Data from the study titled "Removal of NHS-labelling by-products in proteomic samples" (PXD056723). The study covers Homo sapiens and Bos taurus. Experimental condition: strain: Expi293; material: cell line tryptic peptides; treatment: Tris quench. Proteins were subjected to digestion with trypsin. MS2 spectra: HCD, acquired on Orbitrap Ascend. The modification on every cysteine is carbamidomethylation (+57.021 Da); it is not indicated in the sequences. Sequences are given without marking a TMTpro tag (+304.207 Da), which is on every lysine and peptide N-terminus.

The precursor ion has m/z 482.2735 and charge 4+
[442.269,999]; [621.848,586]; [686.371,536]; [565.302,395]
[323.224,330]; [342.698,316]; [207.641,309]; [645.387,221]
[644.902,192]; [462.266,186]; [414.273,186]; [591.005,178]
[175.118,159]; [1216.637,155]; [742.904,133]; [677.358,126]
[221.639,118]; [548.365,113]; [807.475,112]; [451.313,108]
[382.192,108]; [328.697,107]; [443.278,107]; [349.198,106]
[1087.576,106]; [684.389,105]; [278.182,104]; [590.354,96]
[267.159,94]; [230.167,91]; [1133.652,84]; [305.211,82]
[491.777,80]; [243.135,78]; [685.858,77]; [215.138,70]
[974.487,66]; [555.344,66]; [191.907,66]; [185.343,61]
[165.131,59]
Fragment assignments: 442.27 = b1, 621.85 = y8^2, 686.37 = y9^2, 342.70 = b3^2, 414.27 = a1, 742.90 = y10^2, 677.36 = y9-18^2, 221.64 = b1^2, 451.31 = y1, 684.39 = b3, 278.18 = b2^2, 305.21 = cleaved tag, 555.34 = b2
Matches:
- HLEDTAYLVEK (moderate)